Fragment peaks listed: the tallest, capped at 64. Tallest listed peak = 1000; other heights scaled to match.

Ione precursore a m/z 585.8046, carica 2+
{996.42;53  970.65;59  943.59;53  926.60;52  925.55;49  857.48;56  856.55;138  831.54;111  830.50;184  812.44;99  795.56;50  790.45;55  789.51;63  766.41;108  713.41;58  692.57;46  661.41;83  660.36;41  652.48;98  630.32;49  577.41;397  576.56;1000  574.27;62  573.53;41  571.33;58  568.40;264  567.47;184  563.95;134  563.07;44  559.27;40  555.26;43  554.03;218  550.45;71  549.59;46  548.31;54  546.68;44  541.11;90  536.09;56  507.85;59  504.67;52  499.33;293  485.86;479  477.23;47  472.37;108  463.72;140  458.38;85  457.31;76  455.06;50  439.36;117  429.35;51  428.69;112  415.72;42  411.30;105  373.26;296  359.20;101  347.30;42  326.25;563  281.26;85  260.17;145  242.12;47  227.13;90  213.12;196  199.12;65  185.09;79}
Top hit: AEGFNH[+57.0215]VIAR (high, 85%)
Elemental formula: C51H79N17O15 | Calculated monoisotopic mass: 1169.5942 Da | Error: +0.4 ppm | Cleavages seen: 9 of 9 | From protein: Aminotransferase, class V (NWMN_1616, A0A0H3K8Z8) | Protein positions: 261-270 | Species: Staphylococcus aureus
What each peak is:
y3	359.20
y7(2+)	457.31
y4	458.38
y8(2+)	485.86
y9(2+)	550.45
parent-H2O(2+)	576.56
y5	652.48
b6	713.41
y6	766.41
b7	812.44
b8	925.55
y8	970.65
b9	996.42

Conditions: Taxon: Staphylococcus aureus subsp. aureus str. Newman. Digestion of the proteins employed trypsin. Ion dissociation was performed by CID. Fragment m/z values are accurate only to about 0.5.